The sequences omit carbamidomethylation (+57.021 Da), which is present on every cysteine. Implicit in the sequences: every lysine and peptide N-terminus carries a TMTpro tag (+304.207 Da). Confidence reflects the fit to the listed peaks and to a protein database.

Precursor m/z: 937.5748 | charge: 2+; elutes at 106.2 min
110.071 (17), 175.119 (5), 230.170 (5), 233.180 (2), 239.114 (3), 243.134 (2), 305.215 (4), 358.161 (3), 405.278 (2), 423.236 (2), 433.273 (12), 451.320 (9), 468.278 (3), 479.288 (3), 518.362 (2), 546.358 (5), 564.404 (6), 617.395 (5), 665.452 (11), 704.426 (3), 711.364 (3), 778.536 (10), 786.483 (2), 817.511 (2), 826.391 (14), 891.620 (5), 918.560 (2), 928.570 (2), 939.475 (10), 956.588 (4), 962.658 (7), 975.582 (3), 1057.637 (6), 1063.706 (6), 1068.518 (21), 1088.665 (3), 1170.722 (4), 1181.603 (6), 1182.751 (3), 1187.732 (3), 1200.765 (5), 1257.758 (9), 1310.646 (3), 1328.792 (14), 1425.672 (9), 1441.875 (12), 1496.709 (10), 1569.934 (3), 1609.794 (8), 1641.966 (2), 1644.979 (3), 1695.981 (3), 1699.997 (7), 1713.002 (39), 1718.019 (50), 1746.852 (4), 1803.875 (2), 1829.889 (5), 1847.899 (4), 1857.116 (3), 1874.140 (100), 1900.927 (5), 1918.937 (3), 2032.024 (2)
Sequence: QIASLTGLVQSALLR
Confidence: very high
Other possibilities: none in contention
Mods: only the fixed ones; Elemental formula: C77[13C]7H149N21[15N]2O24; Calculated mass: 1873.1321 Da; Bonds covered: 10 of 14; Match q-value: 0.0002; Neutral mass: 1873.135 Da
Marked peaks: 175.119 y1, 786.483 y7, 956.588 y9, 1057.637 y10, 1170.722 y11, 1257.758 y12, 1328.792 y13, 1441.875 y14, 433.273 b1, 546.358 b2, 617.395 b3, 704.426 b4, 817.511 b5, 918.560 b6, 975.582 b7, 1088.665 b8, 1187.732 b9, 405.278 a1, 518.362 a2, 928.570 parent-H2O 2+, 1874.140 parent, 305.215 intact tag

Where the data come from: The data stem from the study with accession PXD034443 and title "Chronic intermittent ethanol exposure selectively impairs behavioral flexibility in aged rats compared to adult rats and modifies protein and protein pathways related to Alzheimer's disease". Sample: Rattus norvegicus. Conditions of this sample: material: hippocampus; time: young adult (8 weeks old at start); tmt mix: ethanol gavage and water gavage rats; fraction: 2. enzyme=trypsin. Spectra from Q Exactive HF.